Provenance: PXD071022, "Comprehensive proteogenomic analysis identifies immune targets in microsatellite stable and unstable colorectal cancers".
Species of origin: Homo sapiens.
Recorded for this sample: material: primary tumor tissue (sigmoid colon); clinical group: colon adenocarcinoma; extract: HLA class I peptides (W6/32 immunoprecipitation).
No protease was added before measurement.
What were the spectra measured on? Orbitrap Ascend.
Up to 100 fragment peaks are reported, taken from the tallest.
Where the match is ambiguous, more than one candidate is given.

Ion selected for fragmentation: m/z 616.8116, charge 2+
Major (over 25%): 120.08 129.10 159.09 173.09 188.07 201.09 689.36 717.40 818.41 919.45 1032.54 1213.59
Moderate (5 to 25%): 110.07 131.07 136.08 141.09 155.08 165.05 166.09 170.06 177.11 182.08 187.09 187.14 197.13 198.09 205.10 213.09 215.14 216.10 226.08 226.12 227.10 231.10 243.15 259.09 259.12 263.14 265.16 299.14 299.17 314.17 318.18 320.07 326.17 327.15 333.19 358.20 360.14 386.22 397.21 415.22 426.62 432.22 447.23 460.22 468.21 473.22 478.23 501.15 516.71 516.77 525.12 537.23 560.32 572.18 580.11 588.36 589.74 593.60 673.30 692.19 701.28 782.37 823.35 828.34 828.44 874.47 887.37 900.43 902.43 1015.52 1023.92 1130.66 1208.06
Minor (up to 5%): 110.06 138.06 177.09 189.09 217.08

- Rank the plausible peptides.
  1) AELTEEINKW | 99%

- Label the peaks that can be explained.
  {"y1": 205.10, "y2": 333.19, "y3": 447.23, "y4": 560.32, "y5": 689.36, "y6": 818.41, "y7": 919.45, "y8": 1032.54, "y8++": 516.77, "b2": 201.09, "b3": 314.17, "b4": 415.22, "b6": 673.30, "b8": 900.43, "y1-H2O": 187.09, "y7-NH3": 902.43, "b4-H2O": 397.21, "a2": 173.09, "int(LT-CO)": 187.14, "int(LT-H2O)": 197.13, "int(TE-H2O)": 213.09, "int(LT)": 215.14, "int(TE)": 231.10, "int(NK)": 243.15, "int(EE)": 259.09, "int(TEE)": 360.14, "int(ELTE)": 473.22, "imm. W": 159.09}

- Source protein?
  Hyaluronan mediated motility receptor (HMMR, O75330), residues 570 to 579.